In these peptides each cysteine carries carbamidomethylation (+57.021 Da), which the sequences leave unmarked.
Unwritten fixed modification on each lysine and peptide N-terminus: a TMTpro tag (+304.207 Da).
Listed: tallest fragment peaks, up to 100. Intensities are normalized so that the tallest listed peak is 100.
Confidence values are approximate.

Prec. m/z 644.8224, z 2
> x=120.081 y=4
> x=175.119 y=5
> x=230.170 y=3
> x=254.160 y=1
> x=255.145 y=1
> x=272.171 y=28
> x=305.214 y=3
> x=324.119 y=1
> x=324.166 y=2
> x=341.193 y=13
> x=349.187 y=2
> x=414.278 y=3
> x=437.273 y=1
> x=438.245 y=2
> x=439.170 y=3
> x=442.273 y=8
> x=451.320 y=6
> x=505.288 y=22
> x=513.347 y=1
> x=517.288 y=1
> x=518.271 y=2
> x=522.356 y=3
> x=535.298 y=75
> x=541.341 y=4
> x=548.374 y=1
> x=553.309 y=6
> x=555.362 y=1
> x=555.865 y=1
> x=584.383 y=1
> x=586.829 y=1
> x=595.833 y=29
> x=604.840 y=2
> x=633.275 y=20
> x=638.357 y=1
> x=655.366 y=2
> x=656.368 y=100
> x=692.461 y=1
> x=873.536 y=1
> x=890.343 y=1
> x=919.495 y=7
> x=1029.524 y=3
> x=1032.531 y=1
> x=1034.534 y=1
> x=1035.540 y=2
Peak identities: y1 175.119, y2 272.171, y3 439.170, y5 633.275, b1 442.273, b2 541.341, b3 656.368, y2-H2O 254.160, y2-NH3 255.145, y3-H3PO4 341.193, y4-H3PO4 438.245, y5-H3PO4 535.298, b3-H2O 638.357, b6-H3PO4 919.495, a1 414.278, a2 513.347, precursor-H3PO4++ 595.833, intact tag 305.214
Peptide candidates:
1. HVDPPS[Phospho]PR (confidence 99%)
Molecular formula: C47[13C]7H87N14[15N]2O18P; Calculated monoisotopic mass: 1287.6297 Da; Mass error: +0.4 ppm; Explained intensity: 80%; Cleavages seen: 6 of 7; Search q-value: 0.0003; Protein match: Spermatogenesis-associated protein 6 (SPATA6, Q9NWH7); Measured neutral mass: 1287.630 Da

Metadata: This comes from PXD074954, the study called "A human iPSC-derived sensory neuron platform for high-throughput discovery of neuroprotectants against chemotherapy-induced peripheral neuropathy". Sample: Homo sapiens. The sample: run type: fraction series; extract: Fe-NTA phosphopeptide enrichment; fraction: 9. The proteins had been digested by trypsin. Fragment spectra were generated by HCD and measured on Orbitrap Ascend.